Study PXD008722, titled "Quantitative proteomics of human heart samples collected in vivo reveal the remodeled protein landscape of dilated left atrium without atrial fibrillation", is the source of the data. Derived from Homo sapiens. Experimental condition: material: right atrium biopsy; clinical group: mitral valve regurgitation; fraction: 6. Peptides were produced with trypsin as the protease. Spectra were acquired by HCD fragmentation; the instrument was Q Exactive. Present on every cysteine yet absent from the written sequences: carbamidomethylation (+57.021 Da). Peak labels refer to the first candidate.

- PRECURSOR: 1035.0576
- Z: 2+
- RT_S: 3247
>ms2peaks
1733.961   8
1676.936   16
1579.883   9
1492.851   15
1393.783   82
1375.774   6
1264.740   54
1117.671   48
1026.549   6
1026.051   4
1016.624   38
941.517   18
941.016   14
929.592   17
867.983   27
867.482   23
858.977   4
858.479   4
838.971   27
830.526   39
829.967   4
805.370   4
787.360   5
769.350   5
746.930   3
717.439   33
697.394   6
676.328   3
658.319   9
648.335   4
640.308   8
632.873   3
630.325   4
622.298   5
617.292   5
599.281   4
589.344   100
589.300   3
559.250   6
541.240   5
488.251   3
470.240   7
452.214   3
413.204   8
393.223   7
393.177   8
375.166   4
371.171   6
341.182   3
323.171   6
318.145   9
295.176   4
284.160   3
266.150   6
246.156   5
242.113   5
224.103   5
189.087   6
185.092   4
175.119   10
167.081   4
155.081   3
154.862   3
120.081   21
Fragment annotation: 175.119 (y1 +R), 246.156 (y2 +A), 393.223 (y3 +F), 589.344 (y5 +PV), 717.439 (y6 +K), 830.526 (y7 +L), 929.592 (y8 +V), 1016.624 (y9 +S), 1117.671 (y10 +T), 1264.740 (y11 +F), 632.873 (y11^2), 1393.783 (y12 +E), 697.394 (y12^2), 1492.851 (y13 +V), 746.930 (y13^2), 1579.883 (y14 +S), 1676.936 (y15 +P), 838.971 (y15^2), 1733.961 (y16 +G), 867.482 (y16^2), 941.016 (y17^2 +F), 189.087 (b2 +ST), 393.177 (b4 +FG), 676.328 (b7 +PSV), 805.370 (b8 +E), 1375.774 (y12-18), 829.967 (y15-18^2), 858.479 (y16-18^2), 318.145 (b3-18), 375.166 (b4-18), 559.250 (b6-18), 658.319 (b7-18), 787.360 (b8-18), 648.335 (a7), 1026.051 (precursor-18^2), 1026.549 (precursor-17^2), 155.081 (internal GP), 167.081 (internal PS-18), 185.092 (internal PS), 224.103 (internal GPS-18), 242.113 (internal GPS), 266.150 (internal PSV-18), 284.160 (internal PSV), 341.182 (internal GPSV), 413.204 (internal PSVE), 120.081 (imm. F), 858.977 (y16-18^2+i), 867.983 (y16^2+i), 941.517 (y17^2+i)
Ranking:
1) STFGPSVEFTSVLKPVFAR, probability 99%
Mods: none
Elemental formula: C97H149N23O27
Calculated monoisotopic mass: 2068.0993 Da
Mass error: +0.6 ppm
Protein: Myomesin-3 (MYOM3, Q5VTT5)
Taxon: Homo sapiens
Order taken from the database: S1-T2, P15-V16